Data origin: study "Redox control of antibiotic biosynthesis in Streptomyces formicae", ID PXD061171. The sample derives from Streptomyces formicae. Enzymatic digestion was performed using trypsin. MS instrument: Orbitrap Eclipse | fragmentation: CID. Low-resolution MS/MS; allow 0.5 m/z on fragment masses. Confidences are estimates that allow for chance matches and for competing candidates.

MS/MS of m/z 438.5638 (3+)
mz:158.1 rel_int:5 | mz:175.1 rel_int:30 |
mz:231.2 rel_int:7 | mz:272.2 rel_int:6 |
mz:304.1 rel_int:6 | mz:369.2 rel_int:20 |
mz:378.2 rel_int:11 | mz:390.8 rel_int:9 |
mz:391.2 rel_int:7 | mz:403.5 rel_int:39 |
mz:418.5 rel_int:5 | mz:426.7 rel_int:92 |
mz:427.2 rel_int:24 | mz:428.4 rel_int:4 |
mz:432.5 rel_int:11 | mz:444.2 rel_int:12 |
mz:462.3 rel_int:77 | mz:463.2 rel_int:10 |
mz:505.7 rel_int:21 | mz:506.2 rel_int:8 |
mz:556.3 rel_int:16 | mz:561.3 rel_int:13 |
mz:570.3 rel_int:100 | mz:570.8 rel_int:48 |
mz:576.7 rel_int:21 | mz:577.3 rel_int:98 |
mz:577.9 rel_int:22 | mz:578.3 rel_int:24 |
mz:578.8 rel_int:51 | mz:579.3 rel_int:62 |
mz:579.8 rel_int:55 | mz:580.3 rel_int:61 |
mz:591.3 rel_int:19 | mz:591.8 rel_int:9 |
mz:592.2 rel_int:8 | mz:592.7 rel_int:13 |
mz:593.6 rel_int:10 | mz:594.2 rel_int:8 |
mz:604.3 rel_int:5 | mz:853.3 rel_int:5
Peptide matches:
1) [TMTpro]-RFEDASER (prob. 0.99)
Modifications: a TMTpro tag on the N-terminus; Chemical formula: C49[13C]7H89N15[15N]2O19; Explained intensity: 49%; Order not fixed by the main ion series: F2-E3
Peak identities:
mz:158.1 rel_int:5 ion:y1-NH3 | mz:175.1 rel_int:30 ion:y1 |
mz:231.2 rel_int:7 ion:b1^2+ | mz:272.2 rel_int:6 ion:unassigned |
mz:304.1 rel_int:6 ion:y2 | mz:369.2 rel_int:20 ion:b3^2+ |
mz:378.2 rel_int:11 ion:unassigned | mz:390.8 rel_int:9 ion:unassigned |
mz:391.2 rel_int:7 ion:y3 | mz:403.5 rel_int:39 ion:unassigned |
mz:418.5 rel_int:5 ion:unassigned | mz:426.7 rel_int:92 ion:b4^2+ |
mz:427.2 rel_int:24 ion:unassigned | mz:428.4 rel_int:4 ion:unassigned |
mz:432.5 rel_int:11 ion:unassigned | mz:444.2 rel_int:12 ion:y4-H2O |
mz:462.3 rel_int:77 ion:y4 or b5^2+ | mz:463.2 rel_int:10 ion:unassigned |
mz:505.7 rel_int:21 ion:b6^2+ | mz:506.2 rel_int:8 ion:unassigned |
mz:556.3 rel_int:16 ion:unassigned | mz:561.3 rel_int:13 ion:b7-H2O^2+ |
mz:570.3 rel_int:100 ion:b7^2+ | mz:570.8 rel_int:48 ion:unassigned |
mz:576.7 rel_int:21 ion:unassigned | mz:577.3 rel_int:98 ion:y5 |
mz:577.9 rel_int:22 ion:unassigned | mz:578.3 rel_int:24 ion:unassigned |
mz:578.8 rel_int:51 ion:unassigned | mz:579.3 rel_int:62 ion:unassigned |
mz:579.8 rel_int:55 ion:unassigned | mz:580.3 rel_int:61 ion:unassigned |
mz:591.3 rel_int:19 ion:b2-NH3 | mz:591.8 rel_int:9 ion:unassigned |
mz:592.2 rel_int:8 ion:unassigned | mz:592.7 rel_int:13 ion:unassigned |
mz:593.6 rel_int:10 ion:unassigned | mz:594.2 rel_int:8 ion:unassigned |
mz:604.3 rel_int:5 ion:unassigned | mz:853.3 rel_int:5 ion:y7